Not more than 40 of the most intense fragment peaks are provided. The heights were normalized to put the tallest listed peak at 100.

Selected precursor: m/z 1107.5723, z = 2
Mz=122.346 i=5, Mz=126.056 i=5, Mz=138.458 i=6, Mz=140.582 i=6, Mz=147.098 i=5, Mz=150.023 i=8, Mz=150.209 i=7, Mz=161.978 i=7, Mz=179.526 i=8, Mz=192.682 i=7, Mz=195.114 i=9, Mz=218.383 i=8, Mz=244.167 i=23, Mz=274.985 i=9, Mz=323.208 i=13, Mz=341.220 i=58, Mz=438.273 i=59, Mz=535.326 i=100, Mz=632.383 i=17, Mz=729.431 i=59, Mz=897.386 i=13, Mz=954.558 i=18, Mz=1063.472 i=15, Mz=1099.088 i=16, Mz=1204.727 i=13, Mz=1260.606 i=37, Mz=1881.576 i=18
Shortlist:
1) NVASDAN(+0.98)HSLHLPQPPPPPPK (prob. 0.60)
2) N(+0.98)VASDANHSLHLPQPPPPPPK (prob. 0.30)
Too few site-determining ions to place the modification firmly.
Source protein: Zinc finger and BTB domain-containing protein 39 (ZBTB39, O15060) | Residues: 188-208 | Neutral mass: 2213.130 Da
Explained peaks under the best match:
Mz=122.346 i=5 id=unknown, Mz=126.056 i=5 id=unknown, Mz=138.458 i=6 id=unknown, Mz=140.582 i=6 id=unknown, Mz=147.098 i=5 id=unknown, Mz=150.023 i=8 id=unknown, Mz=150.209 i=7 id=unknown, Mz=161.978 i=7 id=unknown, Mz=179.526 i=8 id=unknown, Mz=192.682 i=7 id=unknown, Mz=195.114 i=9 id=int(PP), Mz=218.383 i=8 id=unknown, Mz=244.167 i=23 id=y2, Mz=274.985 i=9 id=unknown, Mz=323.208 i=13 id=y3-18, Mz=341.220 i=58 id=y3, Mz=438.273 i=59 id=y4, Mz=535.326 i=100 id=y5, Mz=632.383 i=17 id=y6, Mz=729.431 i=59 id=y7, Mz=897.386 i=13 id=b9, Mz=954.558 i=18 id=y9, Mz=1063.472 i=15 id=unknown, Mz=1099.088 i=16 id=unknown, Mz=1204.727 i=13 id=unknown, Mz=1260.606 i=37 id=b12, Mz=1881.576 i=18 id=unknown

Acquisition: The material is from Homo sapiens. Digestion was done with trypsin. Tandem mass spectra were obtained by HCD.